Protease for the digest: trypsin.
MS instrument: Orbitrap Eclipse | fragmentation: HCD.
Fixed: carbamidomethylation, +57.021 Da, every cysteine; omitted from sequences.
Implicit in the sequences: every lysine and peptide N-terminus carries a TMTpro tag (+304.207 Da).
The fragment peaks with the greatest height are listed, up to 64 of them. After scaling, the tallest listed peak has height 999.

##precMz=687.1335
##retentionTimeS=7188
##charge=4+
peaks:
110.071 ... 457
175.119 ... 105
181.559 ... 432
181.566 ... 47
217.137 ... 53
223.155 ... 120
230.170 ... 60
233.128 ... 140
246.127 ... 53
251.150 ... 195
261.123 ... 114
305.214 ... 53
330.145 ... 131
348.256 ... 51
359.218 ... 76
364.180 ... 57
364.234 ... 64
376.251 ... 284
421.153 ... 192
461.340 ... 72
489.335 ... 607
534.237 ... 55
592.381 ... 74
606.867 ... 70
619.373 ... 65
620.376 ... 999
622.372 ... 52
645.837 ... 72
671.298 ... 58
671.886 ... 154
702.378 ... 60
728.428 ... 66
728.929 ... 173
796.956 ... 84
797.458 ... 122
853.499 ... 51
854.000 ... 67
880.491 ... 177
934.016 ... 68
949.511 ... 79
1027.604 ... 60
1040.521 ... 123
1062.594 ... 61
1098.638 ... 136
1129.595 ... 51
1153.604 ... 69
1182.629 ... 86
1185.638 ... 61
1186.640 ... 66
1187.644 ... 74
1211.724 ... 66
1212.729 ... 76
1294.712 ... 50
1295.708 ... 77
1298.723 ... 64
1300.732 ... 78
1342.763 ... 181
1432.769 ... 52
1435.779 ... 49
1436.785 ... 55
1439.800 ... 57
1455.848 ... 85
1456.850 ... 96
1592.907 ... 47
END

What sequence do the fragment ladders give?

A precursor at m/z 687.1335 with charge 4+ means a neutral mass of 2744.505 Da.

For the y series, read from the C-terminus and start from water plus a proton (19.018):
y1 175.119: +156.101 = R
y(n) 1027.604: +852.485 = a stretch that the mass alone does not identify
y(n) 1098.638: +71.034 = A
y(n) 1211.724: +113.086 = L/I
y(n) 1342.763: +131.039 = M
y(n) 1455.848: +113.085 = L/I
y(n) 1592.907: +137.059 = H
From the final y ion to the full peptide (MH+): 1152.61 = a stretch that the mass alone does not identify

b fragments, read from the N-terminus, starting with one proton (1.007):
b1 376.251: +375.244 = A with the terminal +304.21
b2 489.335: +113.084 = L/I
b3 620.376: +131.041 = M
b5 880.491: +260.115 = tentatively L/I + M(+15.99), or P + Y, order unknown
b6 1040.521: +160.030 = C(+57.02)
b7 1153.604: +113.083 = L/I

Together the steps give ALM<gap 260.115>CLHLMLA<gap 852.485>R, with each open stretch written as its mass. I and L are not distinguished.

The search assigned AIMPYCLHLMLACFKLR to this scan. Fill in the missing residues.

260.115: PY, 260.116 by calculation
852.485: C[Carbamidomethyl]FK[TMTpro]L, 852.485 by calculation
The whole peptide comes to 2744.501 Da, against 2744.505 measured.

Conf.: almost certain, 99%
Peak annotations: immonium H = 110.071; y1 = 175.119; internal LH-28 = 223.155; internal PY-28 = 233.128; internal LH = 251.150; internal PY = 261.123; whole tag = 305.214; a1 = 348.256; internal LHL = 364.234; b1 = 376.251; internal PYC = 421.153; a2 = 461.340; b2 = 489.335; internal PYCL = 534.237; a3 = 592.381; b3 = 620.376; b8^2+ = 645.837; internal PYCLH = 671.298; y8^2+ = 671.886; b9^2+ = 702.378; y9^2+ = 728.428; y10^2+ = 796.956; y10^2+ isotope = 797.458; y11^2+ = 853.499; y11^2+ isotope = 854.000; b5 = 880.491; y5 = 1027.604; b6 = 1040.521; y6 = 1098.638; b7 = 1153.604; y16^2+ = 1185.638; y7 = 1211.724; y7 isotope = 1212.729; y8 = 1342.763; y9 = 1455.848; y9 isotope = 1456.850; y10 = 1592.907